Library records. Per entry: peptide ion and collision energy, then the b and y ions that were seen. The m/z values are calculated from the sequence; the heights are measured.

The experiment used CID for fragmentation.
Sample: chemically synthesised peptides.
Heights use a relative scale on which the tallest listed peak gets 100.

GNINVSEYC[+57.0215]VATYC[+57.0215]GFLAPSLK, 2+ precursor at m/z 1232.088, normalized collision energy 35
    1965.908 [35.0] [y17]
    1948.857 [17.0] [b17]
    1878.876 [12.0] [y16]
    1835.773 [6.0] [b16]
    1749.834 [32.0] [y15]
    1688.704 [2.0] [b15]
    1631.683 [6.0] [b14]
    1586.771 [47.0] [y14]
    1471.652 [13.0] [b13]
    1426.740 [27.0] [y13]
    1327.672 [100.0] [y12]
    1308.589 [11.0] [b12]
    1256.634 [64.0] [y11]
    1207.541 [20.0] [b11]
    1155.587 [53.0] [y10]
    1136.504 [22.0] [b10]
    1037.436 [7.0] [b9]
    992.523 [62.0] [y9]
    983.458 [1.0] [y17^2+]
    877.405 [9.0] [b8]
    832.493 [22.0] [y8]
    775.471 [6.0] [y7]
    714.342 [5.0] [b7]
    628.403 [11.0] [y6]
    585.299 [2.0] [b6]
    515.319 [24.0] [y5]
    498.267 [7.0] [b5]
    444.282 [53.0] [y4]

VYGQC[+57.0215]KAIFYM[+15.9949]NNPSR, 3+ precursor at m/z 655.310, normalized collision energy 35
    1230.598 [1.0] [b10]
    1067.534 [8.0] [b9]
    1044.457 [7.0] [y8]
    932.927 [9.0] [y15^2+]
    920.466 [12.0] [b8]
    897.388 [12.0] [y7]
    895.405 [2.0] [b15^2+]
    851.395 [100.0] [y14^2+]
    822.885 [2.0] [y13^2+]
    807.382 [4.0] [b7]
    803.363 [20.0] [b13^2+]
    758.855 [11.0] [y12^2+]
    746.342 [5.0] [b12^2+]
    736.345 [2.0] [b6]
    734.325 [13.0] [y6]
    689.320 [7.0] [b11^2+]
    678.840 [2.0] [y11^2+]
    615.802 [6.0] [b10^2+]
    608.250 [2.0] [b5]
    587.290 [14.0] [y5]
    579.274 [2.0] [y9^2+]
    534.271 [3.0] [b9^2+]
    522.732 [10.0] [y8^2+]
    473.247 [6.0] [y4]
    460.737 [3.0] [b8^2+]
    449.198 [12.0] [y7^2+]
    448.219 [2.0] [b4]
    404.195 [1.0] [b7^2+]
    367.666 [2.0] [y6^2+]
    359.204 [15.0] [y3]
    263.139 [5.0] [b2]

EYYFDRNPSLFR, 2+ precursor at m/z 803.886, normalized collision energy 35
    1432.653 [14.0] [b11]
    1285.585 [8.0] [b10]
    1172.501 [4.0] [b9]
    988.416 [19.0] [b7]
    889.500 [3.0] [y7]
    874.373 [8.0] [b6]
    739.365 [100.0] [y11^2+]
    733.399 [24.0] [y6]
    718.272 [2.0] [b5]
    716.830 [8.0] [b11^2+]
    657.833 [3.0] [y10^2+]
    619.356 [35.0] [y5]
    576.301 [3.0] [y9^2+]
    522.303 [3.0] [y4]
    502.767 [2.0] [y8^2+]
    456.177 [2.0] [b3]
    445.254 [98.0] [y7^2+]
    437.690 [2.0] [b6^2+]
    435.271 [2.0] [y3]
    322.187 [4.0] [y2]
    293.113 [3.0] [b2]

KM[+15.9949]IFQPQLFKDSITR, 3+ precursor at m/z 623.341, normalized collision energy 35
    1204.668 [8.5] [y10]
    1149.613 [3.2] [b9]
    1002.544 [4.3] [b8]
    979.557 [9.6] [y8]
    889.460 [6.4] [b7]
    870.461 [100.0] [y14^2+]
    866.473 [19.2] [y7]
    796.943 [53.2] [y13^2+]
    740.401 [24.5] [y12^2+]
    719.405 [11.7] [y6]
    696.871 [9.6] [b11^2+]
    666.867 [3.2] [y11^2+]
    664.349 [13.8] [b5]
    639.357 [1.1] [b10^2+]
    602.838 [42.6] [y10^2+]
    591.310 [21.3] [y5]
    575.310 [2.1] [b9^2+]
    536.290 [4.3] [b4]
    501.776 [4.3] [b8^2+]
    490.282 [4.3] [y8^2+]
    476.283 [16.0] [y4]
    445.234 [2.1] [b7^2+]
    433.740 [3.2] [y7^2+]
    389.251 [4.3] [y3]
    381.204 [1.1] [b6^2+]
    360.206 [3.2] [y6^2+]
    276.138 [5.3] [b2]